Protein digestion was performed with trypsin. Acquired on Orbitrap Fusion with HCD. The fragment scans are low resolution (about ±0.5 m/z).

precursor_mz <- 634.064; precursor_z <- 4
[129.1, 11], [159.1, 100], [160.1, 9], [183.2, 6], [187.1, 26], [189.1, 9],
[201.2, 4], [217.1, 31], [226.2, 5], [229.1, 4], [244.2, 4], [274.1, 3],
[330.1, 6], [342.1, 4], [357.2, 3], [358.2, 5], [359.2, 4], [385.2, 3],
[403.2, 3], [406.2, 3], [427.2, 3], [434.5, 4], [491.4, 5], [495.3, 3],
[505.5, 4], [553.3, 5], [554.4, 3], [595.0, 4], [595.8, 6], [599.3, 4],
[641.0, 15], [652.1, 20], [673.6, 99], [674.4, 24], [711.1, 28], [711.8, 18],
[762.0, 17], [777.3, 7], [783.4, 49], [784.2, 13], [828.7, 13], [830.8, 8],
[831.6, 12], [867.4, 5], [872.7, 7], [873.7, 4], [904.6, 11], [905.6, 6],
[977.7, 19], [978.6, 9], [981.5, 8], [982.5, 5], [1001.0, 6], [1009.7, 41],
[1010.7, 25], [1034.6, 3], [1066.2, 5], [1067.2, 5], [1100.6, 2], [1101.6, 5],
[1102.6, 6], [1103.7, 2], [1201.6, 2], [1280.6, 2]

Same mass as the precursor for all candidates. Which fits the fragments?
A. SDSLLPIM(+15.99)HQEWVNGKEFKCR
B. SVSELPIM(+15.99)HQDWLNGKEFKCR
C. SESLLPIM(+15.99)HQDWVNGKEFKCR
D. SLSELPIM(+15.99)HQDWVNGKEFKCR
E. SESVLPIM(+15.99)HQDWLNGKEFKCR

B
Tally of matched b and y ions: 21 for A, 26 for B, 9 for C, 9 for D and 24 for E.

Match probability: 0.99
Fragment ions: [(159.1, "immonium W"), (187.1, "b(2)"), (274.1, "b(3)"), (385.2, "b(4)-H2O"), (403.2, "b(4)"), (406.2, "y(3)"), (434.5, "y(7)++"), (491.4, "y(8)++"), (553.3, "y(4)"), (641.0, "y(10)++"), (673.6, "y(16)+++"), (711.1, "y(17)+++ or b(12)-H2O++"), (783.4, "y(19)+++"), (867.4, "y(7)"), (904.6, "y(14)++"), (981.5, "y(8)"), (982.5, "y(8) iso1"), (1009.7, "y(16)++"), (1066.2, "y(17)++"), (1280.6, "y(10)")]